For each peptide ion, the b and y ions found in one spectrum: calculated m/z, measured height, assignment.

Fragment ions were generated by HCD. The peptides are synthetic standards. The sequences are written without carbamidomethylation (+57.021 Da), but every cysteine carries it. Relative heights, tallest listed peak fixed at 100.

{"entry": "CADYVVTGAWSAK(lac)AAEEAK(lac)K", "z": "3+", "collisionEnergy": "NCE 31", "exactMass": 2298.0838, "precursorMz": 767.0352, "MZ": [147.113, 347.102, 347.229, 418.266, 509.774, 547.309, 676.351, 745.878, 747.388, 796.402, 818.425, 866.371, 937.408, 1018.542, 1076.996, 1089.579, 1176.611, 1281.557, 1362.690, 1433.727, 1481.673], "height": [71, 2, 34, 31, 28, 22, 85, 14, 88, 2, 100, 9, 1, 83, 6, 36, 44, 2, 11, 1, 3], "annotation": ["y1+", "b3+", "y2+", "y3+", "y8++", "y4+", "y5+", "y13++", "y6+", "y14++", "y7+", "b8+", "b9+", "y8+", "b19++", "y9+", "y10+", "b12+", "y11+", "y12+", "b13+"]}

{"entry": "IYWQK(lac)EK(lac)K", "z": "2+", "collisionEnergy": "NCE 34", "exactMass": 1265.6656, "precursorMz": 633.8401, "MZ": [147.113, 277.155, 347.229, 476.271, 577.298, 676.388, 804.446, 990.525, 1153.589], "height": [37, 15, 31, 13, 6, 45, 43, 100, 33], "annotation": ["y1+", "b2+", "y2+", "y3+", "y7++", "y4+", "y5+", "y6+", "y7+"]}

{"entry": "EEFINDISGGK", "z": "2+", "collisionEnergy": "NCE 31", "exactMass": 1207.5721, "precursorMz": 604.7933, "MZ": [147.113, 204.134, 259.092, 261.156, 348.188, 402.217, 406.161, 461.272, 519.245, 576.299, 633.288, 690.342, 803.426, 950.494, 1079.537], "height": [36, 11, 47, 24, 55, 8, 20, 12, 2, 23, 1, 100, 44, 36, 1], "annotation": ["y1+", "y2+", "b2+", "y3+", "y4+", "y8++", "b3+", "y5+", "b4+", "y6+", "b5+", "y7+", "y8+", "y9+", "y10+"]}

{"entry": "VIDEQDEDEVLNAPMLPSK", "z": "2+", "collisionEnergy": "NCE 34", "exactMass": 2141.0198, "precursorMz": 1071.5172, "MZ": [147.113, 213.160, 234.145, 328.187, 331.198, 444.282, 457.229, 672.375, 743.412, 829.357, 857.455, 970.539, 1069.607, 1073.427, 1313.677, 1557.746], "height": [12, 10, 19, 15, 100, 26, 9, 66, 19, 6, 14, 18, 8, 8, 12, 7], "annotation": ["y1+", "b2+", "y2+", "b3+", "y3+", "y4+", "b4+", "y6+", "y7+", "b7+", "y8+", "y9+", "y10+", "b9+", "y12+", "y14+"]}

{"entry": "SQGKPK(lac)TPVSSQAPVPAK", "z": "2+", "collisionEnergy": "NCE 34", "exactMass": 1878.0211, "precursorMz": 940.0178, "MZ": [147.113, 216.098, 218.150, 273.119, 315.203, 414.271, 498.267, 698.383, 797.452, 1082.584], "height": [13, 1, 10, 33, 100, 28, 18, 10, 8, 1], "annotation": ["y1+", "b2+", "y2+", "b3+", "y3+", "y4+", "b5+", "b6+", "y8+", "b10+"]}

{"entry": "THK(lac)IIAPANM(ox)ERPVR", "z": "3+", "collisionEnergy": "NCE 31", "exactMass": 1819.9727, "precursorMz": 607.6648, "MZ": [175.119, 186.124, 239.114, 264.174, 328.696, 371.240, 439.230, 459.235, 527.341, 552.314, 578.798, 635.340, 665.398, 691.882, 736.435, 791.940, 833.488, 1156.589], "height": [49, 4, 93, 8, 3, 8, 69, 8, 5, 12, 22, 62, 4, 31, 2, 100, 1, 2], "annotation": ["y1+", "y3++", "b2+", "y4++", "y5++", "y3+", "b3+", "y7++", "y4+", "b4+", "y10++", "y11++", "b5+", "y12++", "b6+", "y13++", "b7+", "y10+"]}

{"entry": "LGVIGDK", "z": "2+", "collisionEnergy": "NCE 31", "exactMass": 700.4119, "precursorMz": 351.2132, "MZ": [147.113, 171.113, 216.626, 262.140, 266.160, 270.181, 319.161, 383.265, 432.245, 440.287, 531.314, 555.314, 588.335], "height": [15, 18, 1, 10, 7, 11, 30, 1, 42, 1, 30, 1, 100], "annotation": ["y1+", "b2+", "y4++", "y2+", "y5++", "b3+", "y3+", "b4+", "y4+", "b5+", "y5+", "b6+", "y6+"]}

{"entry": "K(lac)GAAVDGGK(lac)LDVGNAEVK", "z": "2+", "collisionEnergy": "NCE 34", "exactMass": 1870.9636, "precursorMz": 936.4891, "MZ": [147.113, 258.145, 329.182, 375.224, 400.219, 716.394, 944.505, 1156.584, 1472.759], "height": [22, 11, 16, 11, 6, 5, 45, 100, 8], "annotation": ["y1+", "b2+", "b3+", "y3+", "b4+", "y7+", "y9+", "b11+", "y14+"]}

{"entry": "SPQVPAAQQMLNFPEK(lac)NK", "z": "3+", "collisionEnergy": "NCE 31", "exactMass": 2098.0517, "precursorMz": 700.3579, "MZ": [147.113, 185.092, 261.156, 313.151, 344.187, 412.219, 461.272, 509.272, 580.309, 590.314, 651.346, 687.367, 779.405, 834.436, 844.427, 907.463, 948.479, 976.980, 1006.517, 1038.504, 1061.563, 1151.588, 1192.603, 1320.662, 1638.794], "height": [100, 6, 37, 16, 36, 51, 16, 7, 14, 12, 11, 100, 9, 18, 13, 21, 32, 3, 10, 16, 10, 8, 9, 1, 1], "annotation": ["y1+", "b2+", "y2+", "b3+", "y5++", "b4+", "y3+", "b5+", "b6+", "y4+", "b7+", "y5+", "b8+", "y6+", "y14++", "b9+", "y7+", "b17++", "y17++", "b10+", "y8+", "b11+", "y9+", "y10+", "b15+"]}

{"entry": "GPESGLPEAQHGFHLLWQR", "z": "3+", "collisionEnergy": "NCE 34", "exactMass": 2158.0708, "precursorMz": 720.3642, "MZ": [155.081, 175.119, 245.132, 284.124, 303.178, 358.216, 428.178, 602.341, 761.389, 767.357, 809.916, 838.394, 852.484, 938.484, 992.987, 999.552, 1056.574, 1193.633], "height": [33, 100, 9, 21, 20, 6, 5, 9, 7, 15, 39, 9, 8, 15, 12, 7, 18, 14], "annotation": ["b2+", "y1+", "y3++", "b3+", "y2+", "y5++", "b5+", "y4+", "y12++", "b8+", "y13++", "b9+", "y6+", "y16++", "b18++", "y7+", "y8+", "y9+"]}

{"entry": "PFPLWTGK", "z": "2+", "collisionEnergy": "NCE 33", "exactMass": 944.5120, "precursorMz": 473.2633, "MZ": [147.113, 204.134, 245.128, 246.134, 305.182, 351.203, 491.261, 604.345, 701.398, 848.466], "height": [13, 17, 31, 4, 35, 18, 51, 20, 100, 12], "annotation": ["y1+", "y2+", "b2+", "y4++", "y3+", "y6++", "y4+", "y5+", "y6+", "y7+"]}

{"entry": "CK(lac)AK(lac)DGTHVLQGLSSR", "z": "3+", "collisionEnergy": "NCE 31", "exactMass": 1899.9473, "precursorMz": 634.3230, "MZ": [175.119, 316.657, 349.183, 361.154, 462.267, 498.783, 519.289, 549.307, 571.269, 577.817, 627.811, 632.307, 647.347, 735.389, 760.431, 770.908, 776.893, 859.500, 870.966, 996.559, 1141.531, 1269.655], "height": [100, 11, 16, 14, 5, 13, 44, 18, 7, 27, 32, 2, 39, 44, 45, 78, 3, 33, 8, 9, 6, 4], "annotation": ["y1+", "b4++", "y3+", "b2+", "y4+", "y9++", "y5+", "y10++", "b9++", "y11++", "b10++", "b4+", "y6+", "y13++", "y7+", "y14++", "b13++", "y8+", "y15++", "y9+", "b9+", "y12+"]}

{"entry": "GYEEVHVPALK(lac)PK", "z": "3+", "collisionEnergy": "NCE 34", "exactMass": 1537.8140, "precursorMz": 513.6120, "MZ": [147.113, 221.092, 244.166, 363.231, 444.282, 481.295, 548.277, 557.366, 628.403, 659.872, 715.305, 725.456, 824.524, 961.583], "height": [23, 17, 49, 11, 12, 4, 7, 10, 7, 10, 6, 100, 14, 6], "annotation": ["y1+", "b2+", "y2+", "y6++", "y3+", "y8++", "b10++", "y4+", "y5+", "y11++", "b6+", "y6+", "y7+", "y8+"]}

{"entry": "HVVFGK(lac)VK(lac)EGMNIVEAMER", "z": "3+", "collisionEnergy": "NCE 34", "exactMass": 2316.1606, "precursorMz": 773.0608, "MZ": [175.119, 237.135, 304.162, 336.203, 370.708, 420.242, 435.202, 481.242, 483.271, 506.239, 520.300, 540.293, 584.822, 613.332, 635.282, 734.350, 735.874, 740.409, 792.416, 839.477, 847.434, 961.477, 1039.594, 1092.518, 1149.539, 1168.636, 1225.658, 1278.582, 1356.698, 1470.741, 1478.698, 1577.766], "height": [30, 30, 9, 23, 4, 1, 11, 6, 13, 37, 7, 8, 3, 7, 48, 100, 2, 62, 4, 62, 28, 46, 17, 12, 59, 11, 17, 38, 6, 9, 15, 3], "annotation": ["y1+", "b2+", "y2+", "b3+", "b6++", "b7++", "y3+", "y8++", "b4+", "y4+", "b8++", "b5+", "b9++", "b10++", "y5+", "y6+", "b12++", "b6+", "b13++", "b7+", "y7+", "y8+", "b8+", "y9+", "y10+", "b9+", "b10+", "y11+", "b11+", "b12+", "y12+", "y13+"]}